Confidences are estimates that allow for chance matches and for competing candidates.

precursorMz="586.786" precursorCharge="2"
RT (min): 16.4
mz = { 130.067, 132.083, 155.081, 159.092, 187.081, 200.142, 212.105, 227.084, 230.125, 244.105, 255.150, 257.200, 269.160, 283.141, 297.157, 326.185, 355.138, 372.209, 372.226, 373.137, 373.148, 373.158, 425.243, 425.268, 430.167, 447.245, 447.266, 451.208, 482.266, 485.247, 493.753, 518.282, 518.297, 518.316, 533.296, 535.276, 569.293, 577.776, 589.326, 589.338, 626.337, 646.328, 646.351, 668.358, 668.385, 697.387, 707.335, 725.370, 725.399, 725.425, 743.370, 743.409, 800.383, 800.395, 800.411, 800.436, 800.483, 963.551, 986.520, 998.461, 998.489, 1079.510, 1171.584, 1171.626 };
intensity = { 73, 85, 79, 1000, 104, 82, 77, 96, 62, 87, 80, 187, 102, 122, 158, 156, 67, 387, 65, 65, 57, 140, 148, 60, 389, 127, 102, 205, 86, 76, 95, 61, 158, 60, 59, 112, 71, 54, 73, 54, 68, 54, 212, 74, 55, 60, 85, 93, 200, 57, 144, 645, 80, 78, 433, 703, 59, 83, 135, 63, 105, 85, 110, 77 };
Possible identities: {"DAWGPGAAKSGVG": "high, 99%"}
Modified residues: none | Elemental formula: C51H77N15O17 | Share of listed intensity explained: 57% | Cleavages seen: 8 of 12 | Protein match: Transferrin receptor protein 1 (TFRC, P02786) | Organism: Homo sapiens | Neutral mass: 1171.557 Da
Identified fragments: 159.092 is W immonium | 800.436 is y10 | 743.409 is y9 | 430.167 is b4 | 372.209 is y9++ | 646.351 is y8 | 725.399 is y9-H2O | 518.297 is y6 | 297.157 is internal PGAA | 986.520 is y11 | 283.141 is internal GPGA | 447.266 is y5 | 493.753 is y11++ | 244.105 is internal WG | 1079.510 is b12-H2O | 200.142 is internal AK | 155.081 is internal GP | 212.105 is internal GPG | 485.247 is y11-NH3++ | 589.326 is y7 | 355.138 is b3-H2O | 372.226 is internal KSGV | 998.461 is b11 | 373.148 is b3 | 577.776 is precursor-H2O++

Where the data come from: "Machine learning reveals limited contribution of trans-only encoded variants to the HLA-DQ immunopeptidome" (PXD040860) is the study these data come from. Origin (species): Homo sapiens. Sample conditions: run type: fraction series; strain: IHW09043; material: HLA-homozygous B lymphoblastoid cells; medium: RPMI with 15% fetal bovine serum and sodium pyruvate; extract: HLA-DQ-bound peptides (SPVL3 antibody affinity eluate); fraction: RP-HPLC fraction 17. Take into account that no protease digestion was applied to these peptides. The data come from TripleTOF 5600.